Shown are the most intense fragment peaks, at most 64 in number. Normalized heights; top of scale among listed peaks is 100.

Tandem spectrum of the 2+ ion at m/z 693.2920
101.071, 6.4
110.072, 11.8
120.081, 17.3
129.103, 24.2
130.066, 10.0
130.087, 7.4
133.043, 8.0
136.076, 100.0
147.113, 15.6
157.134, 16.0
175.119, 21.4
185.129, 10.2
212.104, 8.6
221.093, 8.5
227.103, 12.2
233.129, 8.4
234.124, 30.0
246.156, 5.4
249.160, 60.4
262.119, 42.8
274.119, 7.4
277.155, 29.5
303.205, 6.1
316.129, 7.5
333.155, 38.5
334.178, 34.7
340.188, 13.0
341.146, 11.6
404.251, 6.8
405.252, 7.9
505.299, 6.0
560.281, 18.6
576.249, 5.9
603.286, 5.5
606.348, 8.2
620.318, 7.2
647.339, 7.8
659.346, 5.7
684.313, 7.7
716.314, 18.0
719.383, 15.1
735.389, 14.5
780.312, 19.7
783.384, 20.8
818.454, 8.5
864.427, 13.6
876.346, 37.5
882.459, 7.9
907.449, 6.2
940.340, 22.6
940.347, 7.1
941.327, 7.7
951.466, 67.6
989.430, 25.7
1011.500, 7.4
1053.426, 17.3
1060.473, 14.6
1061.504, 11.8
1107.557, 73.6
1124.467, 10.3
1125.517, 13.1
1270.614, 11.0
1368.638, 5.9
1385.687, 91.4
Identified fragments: 120.081 immonium F, 133.043 immonium C(cam), 175.119 y(1), 234.124 a(2), 262.119 b(2), 316.129 b(3)-NH3, 333.155 b(3), 576.249 y(5), 716.314 y(7)-CH4SO, 780.312 y(7), 876.346 y(8)-CH4SO, 940.340 y(8), 989.430 y(9)-CH4SO, 1053.426 y(9), 1124.467 y(10)
Rank 1: NFALC[+57.0215]GM[+15.9949]SC[+57.0215]GPR
Estimated confidence: 99%
Molecular formula: C55H88N18O18S3
Intensity explained: 27%
Bonds covered: 6 of 11
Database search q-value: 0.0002
Source protein: Ubiquitin-like 1-activating enzyme E1A (Tb09.211.3610, Q38DE8)
Organism: Trypanosoma brucei
Neutral mass: 1384.569 Da
Residues whose order the peaks leave open: N1-F2, G6-M7, S8-P11

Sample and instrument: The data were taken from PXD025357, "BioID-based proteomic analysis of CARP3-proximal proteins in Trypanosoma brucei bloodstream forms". Derived from Trypanosoma brucei. The digestion used trypsin. The instrument in this experiment was Q Exactive. Fragment peaks have been charge-reduced to 1+ wherever their charge could be determined.